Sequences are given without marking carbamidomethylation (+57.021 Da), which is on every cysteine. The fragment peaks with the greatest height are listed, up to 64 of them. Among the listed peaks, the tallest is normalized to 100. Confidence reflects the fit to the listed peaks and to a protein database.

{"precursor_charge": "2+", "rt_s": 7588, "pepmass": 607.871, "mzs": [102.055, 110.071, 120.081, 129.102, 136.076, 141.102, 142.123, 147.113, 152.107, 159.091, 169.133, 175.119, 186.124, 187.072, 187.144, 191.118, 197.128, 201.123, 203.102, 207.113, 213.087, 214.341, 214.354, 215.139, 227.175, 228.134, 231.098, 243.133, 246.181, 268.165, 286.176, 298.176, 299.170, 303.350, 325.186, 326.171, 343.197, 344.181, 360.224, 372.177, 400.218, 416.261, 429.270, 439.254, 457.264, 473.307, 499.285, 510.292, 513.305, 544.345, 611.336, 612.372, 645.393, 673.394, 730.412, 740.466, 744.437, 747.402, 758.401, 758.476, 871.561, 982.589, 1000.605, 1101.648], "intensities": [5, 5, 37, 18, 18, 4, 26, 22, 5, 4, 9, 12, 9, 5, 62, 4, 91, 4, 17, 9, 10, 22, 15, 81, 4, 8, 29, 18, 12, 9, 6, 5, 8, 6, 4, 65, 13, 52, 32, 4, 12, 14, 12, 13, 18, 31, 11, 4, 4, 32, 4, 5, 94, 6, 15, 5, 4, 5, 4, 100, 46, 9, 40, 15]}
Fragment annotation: 147.11 (y1 +K), 246.18 (y2 +V), 360.22 (y3 +N), 473.31 (y4 +L), 544.35 (y5 +A), 645.39 (y6 +T), 758.48 (y7 +L), 871.56 (y8 +I), 1000.61 (y9 +E), 1101.65 (y10 +T), 215.14 (b2 +IT), 344.18 (b3 +E), 457.26 (b4 +I), 129.10 (y1-18), 343.20 (y3-17), 740.47 (y7-18), 982.59 (y9-18), 197.13 (b2-18), 326.17 (b3-18), 439.25 (b4-18), 187.14 (a2), 429.27 (a4), 203.10 (int. TE-28), 213.09 (int. TE-18), 227.18 (int. IL), 228.13 (int. LN), 231.10 (int. TE), 243.13 (int. EI), 268.17 (int. LTA-18), 286.18 (int. LTA), 299.17 (int. ALN), 400.22 (int. TALN), 102.06 (E immonium)
First choice: ITEILTALNVK (99%)
Mods: none
Bond coverage: 10 of 10
Measured neutral mass: 1213.727 Da
Residues the ladder does not order: none

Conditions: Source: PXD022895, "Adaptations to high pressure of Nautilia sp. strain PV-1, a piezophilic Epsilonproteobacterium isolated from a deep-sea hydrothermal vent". The sample material stems from Nautilia sp. PV-1. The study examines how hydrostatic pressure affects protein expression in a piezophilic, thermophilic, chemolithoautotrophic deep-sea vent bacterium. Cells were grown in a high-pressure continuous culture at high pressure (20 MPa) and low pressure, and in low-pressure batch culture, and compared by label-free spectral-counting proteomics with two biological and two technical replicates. Sample conditions: strain: PV-1; material: cells; genome: NZ_CP026530. Proteins were cut into peptides with trypsin. Instrument: Q Exactive HF.